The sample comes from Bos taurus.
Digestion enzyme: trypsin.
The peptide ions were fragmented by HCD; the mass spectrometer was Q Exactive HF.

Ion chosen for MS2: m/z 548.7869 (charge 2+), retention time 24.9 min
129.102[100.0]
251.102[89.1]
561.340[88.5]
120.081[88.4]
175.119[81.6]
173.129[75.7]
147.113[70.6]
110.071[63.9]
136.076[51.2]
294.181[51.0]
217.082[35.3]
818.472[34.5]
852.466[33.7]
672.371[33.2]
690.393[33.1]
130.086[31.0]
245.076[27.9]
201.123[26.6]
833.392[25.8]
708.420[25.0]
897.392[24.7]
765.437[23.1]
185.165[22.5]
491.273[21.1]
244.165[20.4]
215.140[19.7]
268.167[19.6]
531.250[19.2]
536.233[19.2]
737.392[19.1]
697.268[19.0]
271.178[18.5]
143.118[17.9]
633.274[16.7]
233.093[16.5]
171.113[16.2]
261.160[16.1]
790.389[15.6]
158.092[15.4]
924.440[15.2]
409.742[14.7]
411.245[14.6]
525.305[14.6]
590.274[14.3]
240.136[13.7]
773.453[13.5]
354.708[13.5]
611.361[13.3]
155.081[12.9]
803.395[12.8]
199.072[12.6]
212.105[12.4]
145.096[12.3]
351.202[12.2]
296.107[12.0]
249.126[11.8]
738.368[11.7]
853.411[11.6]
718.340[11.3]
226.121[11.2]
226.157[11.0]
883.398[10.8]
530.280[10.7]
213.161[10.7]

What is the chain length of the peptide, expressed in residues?
It has 9 residues.

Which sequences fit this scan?
DYKEPGIFK
Confidence in the match: secure
Also possible: -

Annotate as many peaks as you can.
129.102 (y1-H2O) | 251.102 (a2) | 561.340 (y5) | 120.081 (imm. F) | 147.113 (y1) | 136.076 (imm. Y) | 294.181 (y2) | 818.472 (y7) | 672.371 (y6-H2O) | 130.086 (y1-NH3) | 491.273 (y8++) | 268.167 (int PGI) | 536.233 (b4) | 409.742 (y7++) | 803.395 (b7)

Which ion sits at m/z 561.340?
Ion y5 is the peak at m/z 561.340: the last 5 residues (PGIFK), charge 1+.

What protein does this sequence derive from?
Flavin-containing monooxygenase 3 (FMO3, Q8HYJ9), residues 175 to 183.